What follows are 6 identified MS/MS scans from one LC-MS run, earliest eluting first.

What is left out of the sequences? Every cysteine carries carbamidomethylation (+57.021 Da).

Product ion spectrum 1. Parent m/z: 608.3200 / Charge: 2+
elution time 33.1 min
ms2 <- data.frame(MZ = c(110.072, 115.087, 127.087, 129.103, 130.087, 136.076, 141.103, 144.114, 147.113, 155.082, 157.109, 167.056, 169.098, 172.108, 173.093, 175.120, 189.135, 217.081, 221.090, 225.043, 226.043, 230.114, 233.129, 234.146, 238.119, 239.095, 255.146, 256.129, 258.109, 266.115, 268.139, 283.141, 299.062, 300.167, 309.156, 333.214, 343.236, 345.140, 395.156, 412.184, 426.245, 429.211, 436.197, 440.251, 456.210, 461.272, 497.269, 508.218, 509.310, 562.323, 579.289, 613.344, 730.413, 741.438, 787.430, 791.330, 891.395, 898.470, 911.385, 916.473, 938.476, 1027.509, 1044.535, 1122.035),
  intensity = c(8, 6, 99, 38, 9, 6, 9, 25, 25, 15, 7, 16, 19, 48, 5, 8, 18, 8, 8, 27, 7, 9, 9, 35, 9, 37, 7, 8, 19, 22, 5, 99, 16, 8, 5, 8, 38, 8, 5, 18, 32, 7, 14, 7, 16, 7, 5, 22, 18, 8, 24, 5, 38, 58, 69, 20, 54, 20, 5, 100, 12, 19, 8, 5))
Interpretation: [Carbamyl]-KQEGPATQVSK
Match confidence: 99%
Chemical formula: C50H86N16O19; Calculated mass: 1214.6255 Da; Precursor mass error: -0.1 ppm; Bonds covered: 9 of 10; Measured neutral mass: 1214.625 Da; Order not fixed by the main ion series: P5-A6
Peak labels: GP-CO internal 127.087, y1-H2O 129.103, y1-NH3 130.087, PA-CO internal 141.103, a1 144.114, y1 147.113, GP internal 155.082, PA internal 169.098, b1 172.108, AT internal 173.093, TQ internal 230.114, y2 234.146, QE internal 258.109, b2-NH3 283.141, b2 300.167, y3 333.214, b3-NH3 412.184, b3 429.211, y4 461.272, PATQV internal 497.269, y5 562.323, y7 730.413, y8 787.430, y9-H2O 898.470, y9 916.473, y10-NH3 1027.509, y10 1044.535

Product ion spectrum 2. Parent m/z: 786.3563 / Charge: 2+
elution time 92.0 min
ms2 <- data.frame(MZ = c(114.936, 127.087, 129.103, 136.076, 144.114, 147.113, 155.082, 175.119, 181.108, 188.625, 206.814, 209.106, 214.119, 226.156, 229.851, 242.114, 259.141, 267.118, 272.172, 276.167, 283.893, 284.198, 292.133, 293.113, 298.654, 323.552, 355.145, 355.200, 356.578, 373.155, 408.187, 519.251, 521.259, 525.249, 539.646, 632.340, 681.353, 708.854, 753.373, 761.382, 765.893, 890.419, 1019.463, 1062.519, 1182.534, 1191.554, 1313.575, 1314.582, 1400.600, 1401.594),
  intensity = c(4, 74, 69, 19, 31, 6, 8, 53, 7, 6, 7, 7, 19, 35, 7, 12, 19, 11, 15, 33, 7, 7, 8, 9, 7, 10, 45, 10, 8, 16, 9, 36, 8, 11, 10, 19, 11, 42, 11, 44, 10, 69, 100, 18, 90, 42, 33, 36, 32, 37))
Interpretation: [Carbamyl]-KSMYEEEINETR
Match confidence: 99%
Chemical formula: C64H102N18O26S; Calculated mass: 1570.6933 Da; Precursor mass error: +3.0 ppm; Bonds covered: 10 of 11; Measured neutral mass: 1570.698 Da; Order not fixed by the main ion series: N9-E10
Peak labels: imm(Y) 136.076, a1 144.114, y1 175.119, b2-NH3 242.114, b2 259.141, y2 276.167, YE internal 293.113, b3-NH3 373.155, y4 519.251, y5 632.340, y6 761.382, y7 890.419, y8 1019.463, y9 1182.534, y10 1313.575, y10 iso1 1314.582, y11 1400.600, y11 iso1 1401.594

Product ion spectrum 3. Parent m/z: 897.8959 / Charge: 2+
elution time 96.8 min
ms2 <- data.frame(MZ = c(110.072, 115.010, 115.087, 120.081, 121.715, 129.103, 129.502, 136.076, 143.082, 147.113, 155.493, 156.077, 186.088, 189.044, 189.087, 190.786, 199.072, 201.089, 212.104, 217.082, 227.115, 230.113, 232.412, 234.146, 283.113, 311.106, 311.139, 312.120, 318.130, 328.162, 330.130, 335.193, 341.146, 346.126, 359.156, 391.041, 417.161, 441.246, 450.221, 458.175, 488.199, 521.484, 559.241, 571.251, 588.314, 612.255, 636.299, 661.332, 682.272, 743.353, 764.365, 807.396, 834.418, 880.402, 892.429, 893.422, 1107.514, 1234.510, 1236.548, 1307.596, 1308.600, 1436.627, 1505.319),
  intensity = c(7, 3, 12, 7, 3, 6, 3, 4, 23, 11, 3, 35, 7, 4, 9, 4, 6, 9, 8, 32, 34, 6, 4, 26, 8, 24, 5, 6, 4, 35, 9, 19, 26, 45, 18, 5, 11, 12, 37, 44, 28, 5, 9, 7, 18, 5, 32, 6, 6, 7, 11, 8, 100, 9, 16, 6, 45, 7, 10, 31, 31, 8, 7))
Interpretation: [Carbamyl]-VSEEAESQQQWDTSK
Match confidence: 99%
Chemical formula: C73H111N21O32; Calculated mass: 1793.7704 Da; Precursor mass error: +3.8 ppm; Bonds covered: 13 of 14; Measured neutral mass: 1793.777 Da; Order not fixed by the main ion series: S7-Q8
Peak labels: a1 115.087, y1-H2O 129.103, b1 143.082, y1 147.113, b2-H2O 212.104, b2 230.113, y2 234.146, EEA-H2O internal 312.120, EEA internal 330.130, y3 335.193, b3-H2O 341.146, SEE internal 346.126, b3 359.156, SEEA internal 417.161, y4 450.221, b4 488.199, b5 559.241, y5 636.299, y6 764.365, y7 892.429, y9 1107.514, y10 1236.548, y11 1307.596, y11 iso1 1308.600, y12 1436.627

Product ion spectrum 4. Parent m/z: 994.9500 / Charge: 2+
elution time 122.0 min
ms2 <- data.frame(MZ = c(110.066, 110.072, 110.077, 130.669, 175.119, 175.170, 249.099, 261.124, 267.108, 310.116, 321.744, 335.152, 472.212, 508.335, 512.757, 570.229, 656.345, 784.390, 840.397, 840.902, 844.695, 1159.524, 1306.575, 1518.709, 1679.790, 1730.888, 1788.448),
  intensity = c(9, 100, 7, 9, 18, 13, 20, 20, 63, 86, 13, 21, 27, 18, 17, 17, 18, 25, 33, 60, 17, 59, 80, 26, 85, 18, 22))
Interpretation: [Carbamyl]-EHPYLFSQCQAIHCR
Match confidence: 99%
Chemical formula: C85H125N27O25S2; Calculated mass: 1987.8781 Da; Precursor mass error: +3.7 ppm; Bonds covered: 8 of 14; Measured neutral mass: 1987.885 Da; Order not fixed by the main ion series: E1-H2, P3-Y4, S7-C9, Q10-I12
Peak labels: imm(H) 110.072, y1 175.119, PY internal 261.124, b2 310.116, y2 335.152, y3 472.212, b4 570.229, y6 784.390, y13^2+ 840.397, y13^2+ iso1 840.902, y9 1159.524, y10 1306.575, y13 1679.790

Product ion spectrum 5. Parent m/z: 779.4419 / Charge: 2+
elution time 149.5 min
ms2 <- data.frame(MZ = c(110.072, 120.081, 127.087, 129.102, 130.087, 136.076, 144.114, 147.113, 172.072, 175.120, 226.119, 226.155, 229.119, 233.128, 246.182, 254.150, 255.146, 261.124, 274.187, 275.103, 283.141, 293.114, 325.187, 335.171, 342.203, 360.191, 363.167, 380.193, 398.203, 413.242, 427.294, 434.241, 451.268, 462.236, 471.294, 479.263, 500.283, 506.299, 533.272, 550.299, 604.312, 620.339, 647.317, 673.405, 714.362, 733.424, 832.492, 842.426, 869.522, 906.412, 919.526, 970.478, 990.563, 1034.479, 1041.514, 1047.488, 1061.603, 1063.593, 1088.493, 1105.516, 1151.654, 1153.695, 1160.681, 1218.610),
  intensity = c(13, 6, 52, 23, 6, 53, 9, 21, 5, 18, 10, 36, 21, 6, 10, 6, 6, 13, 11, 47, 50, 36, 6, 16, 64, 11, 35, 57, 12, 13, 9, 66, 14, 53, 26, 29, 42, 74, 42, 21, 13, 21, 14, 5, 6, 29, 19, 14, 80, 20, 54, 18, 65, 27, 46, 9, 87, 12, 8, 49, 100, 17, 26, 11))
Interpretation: [Carbamyl]-EPKVAASVLNPYVK
Match confidence: 85%
Runners-up: none of these 15%
Chemical formula: C71H116N18O21; Calculated mass: 1556.8562 Da; Precursor mass error: +8.3 ppm; Bonds covered: 10 of 13; Measured neutral mass: 1556.869 Da; Order not fixed by the main ion series: E1-K3, P11-Y12
Peak labels: y1-H2O 129.102, y1-NH3 130.087, imm(Y) 136.076, y1 147.113, y2 246.182, LNP internal 325.187, PYV internal 360.191, b3-H2O 380.193, b3 398.203, b4-H2O 479.263, y4 506.299, b5-H2O 550.299, y5 620.339, y6 733.424, y7 832.492, y8 919.526, y9 990.563, y10 1061.603, y11 1160.681

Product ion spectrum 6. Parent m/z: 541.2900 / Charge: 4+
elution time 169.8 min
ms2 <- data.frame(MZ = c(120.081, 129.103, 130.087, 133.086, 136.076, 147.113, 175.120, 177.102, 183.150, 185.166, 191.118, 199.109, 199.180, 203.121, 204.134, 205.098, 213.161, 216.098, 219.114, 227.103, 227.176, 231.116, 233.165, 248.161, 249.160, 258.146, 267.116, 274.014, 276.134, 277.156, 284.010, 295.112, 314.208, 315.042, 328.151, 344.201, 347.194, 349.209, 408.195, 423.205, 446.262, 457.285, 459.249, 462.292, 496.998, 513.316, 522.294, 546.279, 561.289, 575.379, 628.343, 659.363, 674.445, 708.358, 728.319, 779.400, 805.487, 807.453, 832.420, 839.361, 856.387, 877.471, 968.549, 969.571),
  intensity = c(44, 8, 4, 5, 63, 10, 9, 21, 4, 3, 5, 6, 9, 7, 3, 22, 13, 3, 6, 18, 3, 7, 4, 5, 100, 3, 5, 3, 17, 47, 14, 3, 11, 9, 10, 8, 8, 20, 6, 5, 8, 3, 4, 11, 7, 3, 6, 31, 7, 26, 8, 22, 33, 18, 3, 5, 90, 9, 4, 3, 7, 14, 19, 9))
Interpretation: [Acetyl]-YVYQPMEKLYMVLITTK
Match confidence: 99%
Chemical formula: C102H160N20O27S2; Calculated mass: 2161.1203 Da; Precursor mass error: +4.9 ppm; Bonds covered: 8 of 16; Measured neutral mass: 2161.131 Da; Order not fixed by the main ion series: Y1-L9
Peak labels: y1-H2O 129.103, y1-NH3 130.087, imm(Y) 136.076, y1 147.113, y2 248.161, a2 277.156, MVL internal 344.201, y3 349.209, LYM internal 408.195, MVLI internal 457.285, y4 462.292, y5 575.379, y6 674.445, y7 805.487, y8 968.549

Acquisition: The biological material was derived from Homo sapiens. Conditions of this sample: strain: HEK293T; material: cells; method: Q Exactive, data-dependent MS/MS. Peptides were generated by digestion with trypsin. Fragmentation was carried out by HCD.